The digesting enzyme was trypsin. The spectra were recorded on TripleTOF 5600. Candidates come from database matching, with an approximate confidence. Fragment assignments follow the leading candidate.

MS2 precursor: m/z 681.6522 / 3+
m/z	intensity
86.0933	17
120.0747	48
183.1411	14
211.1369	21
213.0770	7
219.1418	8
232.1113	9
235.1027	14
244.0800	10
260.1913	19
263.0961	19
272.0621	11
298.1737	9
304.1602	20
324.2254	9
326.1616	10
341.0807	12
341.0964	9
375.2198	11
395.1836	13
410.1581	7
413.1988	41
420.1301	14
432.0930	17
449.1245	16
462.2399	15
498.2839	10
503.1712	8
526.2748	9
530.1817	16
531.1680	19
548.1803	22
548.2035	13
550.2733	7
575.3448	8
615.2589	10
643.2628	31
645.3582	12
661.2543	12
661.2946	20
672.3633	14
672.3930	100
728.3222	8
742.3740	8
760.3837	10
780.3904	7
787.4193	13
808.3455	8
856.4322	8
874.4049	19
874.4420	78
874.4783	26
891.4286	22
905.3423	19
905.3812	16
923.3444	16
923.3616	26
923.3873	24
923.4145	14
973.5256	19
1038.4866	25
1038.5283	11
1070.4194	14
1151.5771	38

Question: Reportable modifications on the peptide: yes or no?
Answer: Yes, modified as follows: carbamidomethylation on C2 and carbamidomethylation on C3.

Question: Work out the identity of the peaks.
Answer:
- y3 +DLK, 375.2198
- y5 +LS, 575.3448
- y6 +P, 672.3930
- y7 +D, 787.4193
- y8 +S, 874.4420
- y9 +V, 973.5256
- b3 +QC(+57.02)C(+57.02), 449.1245
- b4 +V, 548.2035
- b6 +LF, 808.3455
- b7 +D, 923.3873
- y8-H2O, 856.4322
- b3-NH3, 432.0930
- b4-H2O, 530.1817
- b4-NH3, 531.1680
- b5-H2O, 643.2628
- b7-H2O, 905.3812
- int. PLS, 298.1737

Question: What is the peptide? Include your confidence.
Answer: QC(+57.02)C(+57.02)VLFDFVSDPLSDLK
P(correct): 99%